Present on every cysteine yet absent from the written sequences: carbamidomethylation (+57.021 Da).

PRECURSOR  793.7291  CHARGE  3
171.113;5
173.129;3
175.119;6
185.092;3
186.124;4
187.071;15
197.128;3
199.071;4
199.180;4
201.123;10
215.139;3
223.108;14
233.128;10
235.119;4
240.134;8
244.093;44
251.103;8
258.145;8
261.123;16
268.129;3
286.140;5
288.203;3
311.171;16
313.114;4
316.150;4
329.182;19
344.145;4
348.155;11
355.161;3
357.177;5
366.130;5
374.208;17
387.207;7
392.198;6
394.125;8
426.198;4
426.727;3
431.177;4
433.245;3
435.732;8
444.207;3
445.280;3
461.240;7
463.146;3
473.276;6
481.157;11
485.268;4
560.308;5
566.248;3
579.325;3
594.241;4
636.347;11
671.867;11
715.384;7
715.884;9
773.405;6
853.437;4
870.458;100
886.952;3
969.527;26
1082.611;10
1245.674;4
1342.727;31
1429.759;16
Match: ADGLSYDDISPYIVPHGYQIR
Match confidence: 99%
Modified residues: none
Formula: C108H159N27O34
Share of listed intensity explained: 88%
Backbone bonds with an ion: 16 of 20
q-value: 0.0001
From protein: A-type ATP synthase subunit C (atpC, O27038)
Organism: Methanothermobacter thermautotrophicus
Measured neutral mass: 2378.165 Da
Fragment matches: 870.458 = y7 | 244.093 = b3 | 1342.727 = y11 | 969.527 = y8 | 329.182 = a4 | 374.208 = PYI internal | 261.123 = PY internal | 1429.759 = y12 | 187.071 = b2 | 223.108 = SY-CO internal | 636.347 = y5 | 348.155 = SPY internal | 481.157 = SYDD internal | 671.867 = y11++ | 1082.611 = y9 | 233.128 = PY-CO internal | 201.123 = LS internal | 715.884 = y12++ isotope | 394.125 = YDD internal | 240.134 = GLS-H2O internal | 258.145 = GLS internal | 251.103 = SY internal | 435.732 = y7++ | 461.240 = ISPY internal | 715.384 = y12++ | 387.207 = y6++ | 773.405 = y6 | 175.119 = y1 | 473.276 = PYIV internal | 171.113 = GL internal | 366.130 = SYD internal | 357.177 = b4 | 286.140 = DGL internal | 426.198 = b5-H2O | 344.145 = DDI internal | 1245.674 = y10 | 316.150 = DIS internal | 235.119 = PH internal | 853.437 = y7-NH3 | 431.177 = DDIS internal | 485.268 = y8++ | 444.207 = b5 | 886.952 = y15++ | 173.129 = LS-CO internal | 185.092 = SP internal | 197.128 = VP internal | 288.203 = y2 | 579.325 = y4

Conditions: Conditions of this sample: organism: SEM1b microbial consortium (Ruminiclostridium thermocellum, Coprothermobacter proteolyticus, Methanothermobacter thermautotrophicus and others); material: cells from culture; medium: spruce cellulose medium; time: 23 h. Digestion protease: trypsin. Spectra from Q Exactive, fragmentation method HCD.